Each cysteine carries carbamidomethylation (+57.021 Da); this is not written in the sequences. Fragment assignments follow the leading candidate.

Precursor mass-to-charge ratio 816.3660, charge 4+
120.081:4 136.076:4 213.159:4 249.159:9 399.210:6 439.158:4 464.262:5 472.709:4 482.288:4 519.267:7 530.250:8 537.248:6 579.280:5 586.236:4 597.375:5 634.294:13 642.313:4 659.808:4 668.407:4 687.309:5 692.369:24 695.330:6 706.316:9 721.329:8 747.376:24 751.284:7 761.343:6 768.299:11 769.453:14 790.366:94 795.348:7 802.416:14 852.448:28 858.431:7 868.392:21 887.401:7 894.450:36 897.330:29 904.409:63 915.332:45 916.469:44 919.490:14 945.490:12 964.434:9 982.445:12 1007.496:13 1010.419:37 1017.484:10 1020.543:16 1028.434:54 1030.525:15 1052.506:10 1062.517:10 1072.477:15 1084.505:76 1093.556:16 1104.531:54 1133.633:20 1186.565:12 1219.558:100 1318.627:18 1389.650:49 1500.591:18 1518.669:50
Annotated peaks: {"399.210": "y_3", "530.250": "y_4", "790.366": "y_6", "904.409": "y_7", "1017.484": "y_8", "1104.531": "y_9", "1219.558": "y_10", "1318.627": "y_11", "659.808": "y_11++", "1389.650": "y_12", "695.330": "y_12++", "916.469": "y_16++", "439.158": "b_4", "915.332": "b_8", "1028.434": "b_9", "768.299": "b_7-H2O", "897.330": "b_8-H2O", "1010.419": "b_9-H2O", "1500.591": "b_13-H2O", "751.284": "b_13-NH3++", "136.076": "Imm-Y"}
Best hit: EN[Deamidated]GHPYSEICNESIIEAVDSLNPYMHSR (85%)
Mods: deamidation on N2 | Theoretical neutral mass: 3261.4343 Da | Mass error: +0.2 ppm | Bonds covered: 13 of 27 | Observed mass: 3261.435 Da

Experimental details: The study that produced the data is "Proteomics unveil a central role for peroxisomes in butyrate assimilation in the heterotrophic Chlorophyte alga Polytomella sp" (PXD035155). The biological material was derived from Polytomella sp. SAG 198.80. Recorded for this sample: strain: SAG 198.80; material: cells; medium: HBP medium with butyrate (1 gC/L); time: exponential growth phase. The digest was prepared with trypsin. The mass spectrometer used for acquisition was Q Exactive HF.